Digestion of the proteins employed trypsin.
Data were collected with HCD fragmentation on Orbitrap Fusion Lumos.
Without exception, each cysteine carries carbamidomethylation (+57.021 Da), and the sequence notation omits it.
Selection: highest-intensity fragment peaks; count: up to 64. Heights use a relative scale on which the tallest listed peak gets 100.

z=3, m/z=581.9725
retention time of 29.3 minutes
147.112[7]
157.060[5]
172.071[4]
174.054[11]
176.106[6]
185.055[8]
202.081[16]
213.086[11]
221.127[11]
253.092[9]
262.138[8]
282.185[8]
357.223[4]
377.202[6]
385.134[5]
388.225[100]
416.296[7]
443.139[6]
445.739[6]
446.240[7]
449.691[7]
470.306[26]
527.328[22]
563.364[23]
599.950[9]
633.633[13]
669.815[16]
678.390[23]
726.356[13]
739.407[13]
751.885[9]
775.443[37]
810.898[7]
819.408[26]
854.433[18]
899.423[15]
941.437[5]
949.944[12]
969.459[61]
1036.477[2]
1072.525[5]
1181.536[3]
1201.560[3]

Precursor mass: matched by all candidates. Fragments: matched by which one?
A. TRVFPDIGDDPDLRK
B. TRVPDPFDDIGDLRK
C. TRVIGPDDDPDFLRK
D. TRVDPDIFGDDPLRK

Answer: C, TRVIGPDDDPDFLRK.

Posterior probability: 99%
Explained peaks: 147.112 is y1, 213.086 is internal-PD, 282.185 is y4(2+), 357.223 is b3, 385.134 is internal-GPDD, 388.225 is y6(2+), 416.296 is y3, 443.139 is internal-PDDD, 445.739 is y7(2+), 470.306 is b4, 527.328 is b5, 563.364 is y4, 678.390 is y5, 739.407 is b7, 775.443 is y6, 854.433 is b8, 969.459 is b9, 1181.536 is b11